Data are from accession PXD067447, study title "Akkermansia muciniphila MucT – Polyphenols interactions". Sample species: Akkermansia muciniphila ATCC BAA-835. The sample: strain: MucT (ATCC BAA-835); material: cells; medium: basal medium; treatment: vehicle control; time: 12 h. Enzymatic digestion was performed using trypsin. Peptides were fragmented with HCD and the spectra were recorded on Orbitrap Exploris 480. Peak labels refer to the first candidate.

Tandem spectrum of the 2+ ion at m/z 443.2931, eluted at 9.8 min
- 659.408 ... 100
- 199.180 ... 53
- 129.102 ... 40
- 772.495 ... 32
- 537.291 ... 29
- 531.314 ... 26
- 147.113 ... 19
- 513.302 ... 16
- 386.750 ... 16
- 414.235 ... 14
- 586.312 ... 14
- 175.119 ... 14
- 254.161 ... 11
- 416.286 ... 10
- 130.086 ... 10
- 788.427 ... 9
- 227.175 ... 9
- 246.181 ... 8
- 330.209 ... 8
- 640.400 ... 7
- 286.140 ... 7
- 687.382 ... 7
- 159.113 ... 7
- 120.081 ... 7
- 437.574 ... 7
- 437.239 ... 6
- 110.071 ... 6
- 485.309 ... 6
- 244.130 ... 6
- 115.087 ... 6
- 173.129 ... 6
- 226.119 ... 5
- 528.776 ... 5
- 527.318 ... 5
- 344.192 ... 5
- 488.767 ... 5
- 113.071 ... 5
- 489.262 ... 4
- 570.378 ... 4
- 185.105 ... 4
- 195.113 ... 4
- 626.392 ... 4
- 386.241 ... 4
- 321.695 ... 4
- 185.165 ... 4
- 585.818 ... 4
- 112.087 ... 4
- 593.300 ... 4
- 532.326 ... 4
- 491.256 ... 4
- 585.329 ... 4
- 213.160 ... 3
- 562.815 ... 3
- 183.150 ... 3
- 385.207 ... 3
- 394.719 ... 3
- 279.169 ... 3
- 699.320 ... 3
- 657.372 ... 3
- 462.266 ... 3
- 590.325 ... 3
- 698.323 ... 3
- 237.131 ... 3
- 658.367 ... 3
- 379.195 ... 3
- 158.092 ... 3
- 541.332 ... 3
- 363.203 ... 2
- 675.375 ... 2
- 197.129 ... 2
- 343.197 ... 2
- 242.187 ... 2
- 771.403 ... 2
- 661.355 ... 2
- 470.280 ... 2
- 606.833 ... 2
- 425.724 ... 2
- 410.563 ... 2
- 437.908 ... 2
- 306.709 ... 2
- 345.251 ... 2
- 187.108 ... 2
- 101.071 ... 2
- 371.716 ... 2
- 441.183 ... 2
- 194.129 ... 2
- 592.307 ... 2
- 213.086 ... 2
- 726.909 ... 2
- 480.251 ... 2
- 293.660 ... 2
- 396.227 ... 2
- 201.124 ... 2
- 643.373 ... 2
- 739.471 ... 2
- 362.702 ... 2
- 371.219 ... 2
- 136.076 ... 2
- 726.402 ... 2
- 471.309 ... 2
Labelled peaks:
147.113 → y1
246.181 → y2
345.251 → y3
416.286 → y4
531.314 → y5
659.408 → y6
330.209 → y6^2+
772.495 → y7
386.750 → y7^2+
227.175 → b2
541.332 → b5
640.400 → b6
739.471 → b7
129.102 → y1-H2O
130.086 → y1-NH3
513.302 → y5-H2O
321.695 → y6-NH3^2+
199.180 → a2
242.187 → int IK
244.130 → int KD
286.140 → int DAV
385.207 → int DAVV
414.235 → int KDAV
Assignment: IIKDAVVK
Match confidence: 0.99
Modified residues: none
Calculated monoisotopic mass: 884.5695 Da
Share of listed intensity explained: 56%
Backbone bonds with an ion: 7 of 7
Protein match: Ferrous iron transport protein B (Amuc_1088, B2UR29)
Residues: 257-264
Taxon: Akkermansia muciniphila
Observed mass: 884.572 Da
Stretches of unproven order: none